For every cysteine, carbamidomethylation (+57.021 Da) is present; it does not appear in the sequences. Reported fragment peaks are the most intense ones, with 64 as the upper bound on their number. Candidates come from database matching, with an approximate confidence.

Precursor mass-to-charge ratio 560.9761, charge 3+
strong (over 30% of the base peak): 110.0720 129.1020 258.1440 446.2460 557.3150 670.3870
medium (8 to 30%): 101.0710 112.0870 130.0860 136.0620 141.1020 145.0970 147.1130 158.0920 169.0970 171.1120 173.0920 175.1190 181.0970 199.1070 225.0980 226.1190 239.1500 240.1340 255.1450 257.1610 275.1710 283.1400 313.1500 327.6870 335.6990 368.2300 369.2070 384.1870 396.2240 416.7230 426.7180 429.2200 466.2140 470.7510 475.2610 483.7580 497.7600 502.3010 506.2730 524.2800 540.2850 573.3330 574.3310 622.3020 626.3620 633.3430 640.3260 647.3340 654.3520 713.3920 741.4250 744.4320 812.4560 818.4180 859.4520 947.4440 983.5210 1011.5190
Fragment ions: 101.0710 [immonium Q]; 112.0870 [immonium R-NH3]; 129.1020 [y1-H2O]; 130.0860 [y1-NH3]; 147.1130 [y1]; 158.0920 [b3²⁺]; 226.1190 [internal-PAG]; 240.1340 [internal-AAP]; 257.1610 [y2-H2O]; 258.1440 [y2-NH3]; 275.1710 [y2]; 283.1400 [internal-PAGG]; 313.1500 [internal-PTN]; 327.6870 [b7²⁺]; 335.6990 [y7²⁺]; 369.2070 [b8-H2O²⁺]; 384.1870 [internal-PTNA]; 396.2240 [internal-PAGGI]; 426.7180 [b9-NH3²⁺]; 429.2200 [b5]; 470.7510 [b10²⁺]; 497.7600 [b11-NH3²⁺]; 502.3010 [y5]; 506.2730 [b11²⁺]; 524.2800 [internal-PAGGIQ]; 540.2850 [b6-NH3]; 557.3150 [b6]; 573.3330 [y6]; 647.3340 [b15²⁺]; 670.3870 [y7]; 741.4250 [y8]; 812.4560 [y9]; 1011.5190 [b11]
Match: RSAGGKPTNAAPAGGIQK (confidence 99%)
Calculated monoisotopic mass: 1679.9067 Da
Precursor error: -0.1 ppm
Matched intensity: 57%
Bonds covered: 12 of 17
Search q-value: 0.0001
From protein: RNA binding domain-containing protein (NCU01793, Q1K554)
Organism: Neurospora crassa
Observed mass: 1679.906 Da
Residues the ladder does not order: R1-A3, T8-N9

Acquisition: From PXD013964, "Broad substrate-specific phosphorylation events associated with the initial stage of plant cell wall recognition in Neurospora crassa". Sample organism: Neurospora crassa. Sample details: strain: FGSC 2489; genotype: wild type; medium: Vogel's salts, pre-grown on 2% sucrose; treatment: glucomannodextrins; dose: 2 mM; time: 2 minute. Proteins were subjected to digestion with trypsin. Spectra from Q Exactive.